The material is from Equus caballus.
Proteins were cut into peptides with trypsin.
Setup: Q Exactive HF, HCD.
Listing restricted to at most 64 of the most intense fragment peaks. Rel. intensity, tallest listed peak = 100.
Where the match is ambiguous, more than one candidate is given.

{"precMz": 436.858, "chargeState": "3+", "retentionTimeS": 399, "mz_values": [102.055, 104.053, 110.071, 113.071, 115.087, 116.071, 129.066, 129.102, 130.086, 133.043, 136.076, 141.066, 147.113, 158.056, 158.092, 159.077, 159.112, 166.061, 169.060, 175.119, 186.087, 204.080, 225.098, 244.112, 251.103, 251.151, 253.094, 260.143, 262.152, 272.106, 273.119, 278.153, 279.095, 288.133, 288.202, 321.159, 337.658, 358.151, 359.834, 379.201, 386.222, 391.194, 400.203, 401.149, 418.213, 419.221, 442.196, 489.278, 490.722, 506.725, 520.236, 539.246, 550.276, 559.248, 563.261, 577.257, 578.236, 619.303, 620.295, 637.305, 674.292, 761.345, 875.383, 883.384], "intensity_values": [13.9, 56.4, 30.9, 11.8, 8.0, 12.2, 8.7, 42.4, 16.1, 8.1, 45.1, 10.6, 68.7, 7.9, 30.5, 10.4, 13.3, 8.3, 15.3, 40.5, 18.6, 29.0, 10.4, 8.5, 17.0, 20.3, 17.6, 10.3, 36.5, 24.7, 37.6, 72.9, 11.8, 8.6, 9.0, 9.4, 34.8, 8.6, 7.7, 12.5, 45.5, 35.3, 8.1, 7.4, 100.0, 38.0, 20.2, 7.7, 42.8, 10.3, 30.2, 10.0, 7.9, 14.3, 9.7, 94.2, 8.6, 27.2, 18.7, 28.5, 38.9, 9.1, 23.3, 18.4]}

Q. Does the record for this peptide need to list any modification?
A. Yes, this peptide carries carbamidomethylation on C1 and carbamidomethylation on C8.

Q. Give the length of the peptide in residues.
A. 12 amino acid residues.

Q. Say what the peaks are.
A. 175.12 y1+, 578.24 y5+, 358.15 y6++, 883.38 y8+, 442.20 y8++, 490.72 y9++, 539.25 y10++, 359.83 y10+++, 158.09 y1-NH3+, 133.04 a1+, 204.08 a2+, 102.06 E immonium, 110.07 H immonium

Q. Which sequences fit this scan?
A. C[+57.0215]APPPAHC[+57.0215]EGGR (confident)
Likely also present: GQLHNSPGEESR/3 at m/z 437.54, with 186.09 b2+, 262.15 y2+, 391.19 y3+, 520.24 y4+, 550.28 b5+, 577.26 y5+, 637.31 b6+, 761.35 y7+, 875.38 y8+